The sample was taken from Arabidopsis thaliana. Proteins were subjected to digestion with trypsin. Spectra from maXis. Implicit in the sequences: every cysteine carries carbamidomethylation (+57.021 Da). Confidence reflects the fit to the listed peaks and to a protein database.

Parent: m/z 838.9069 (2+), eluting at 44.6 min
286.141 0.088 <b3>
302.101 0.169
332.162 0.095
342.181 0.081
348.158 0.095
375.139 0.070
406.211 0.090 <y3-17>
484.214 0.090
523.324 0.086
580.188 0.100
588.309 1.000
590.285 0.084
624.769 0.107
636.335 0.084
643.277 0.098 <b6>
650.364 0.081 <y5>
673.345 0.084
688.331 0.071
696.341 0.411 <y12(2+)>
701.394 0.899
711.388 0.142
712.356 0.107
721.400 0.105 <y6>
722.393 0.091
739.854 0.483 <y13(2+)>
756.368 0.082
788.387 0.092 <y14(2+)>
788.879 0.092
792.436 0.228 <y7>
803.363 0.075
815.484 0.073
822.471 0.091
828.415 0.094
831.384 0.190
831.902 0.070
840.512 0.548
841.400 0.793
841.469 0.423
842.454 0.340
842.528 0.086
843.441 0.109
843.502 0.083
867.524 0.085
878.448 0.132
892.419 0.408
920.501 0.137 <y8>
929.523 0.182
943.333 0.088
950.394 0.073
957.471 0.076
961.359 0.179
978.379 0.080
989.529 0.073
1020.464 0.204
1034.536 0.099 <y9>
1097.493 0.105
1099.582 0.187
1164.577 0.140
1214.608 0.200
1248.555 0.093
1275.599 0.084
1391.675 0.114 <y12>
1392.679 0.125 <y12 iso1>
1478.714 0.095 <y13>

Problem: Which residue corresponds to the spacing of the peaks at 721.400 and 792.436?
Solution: The gap comes to 71.036. The residue that fits is alanine (A), residue mass 71.037.

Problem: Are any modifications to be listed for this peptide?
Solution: None.

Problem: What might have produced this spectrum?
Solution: TPSPMENQAANLFTR - 0.99

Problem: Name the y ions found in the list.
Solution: y5, y6, y7, y8, y9, y12, y13 and y14.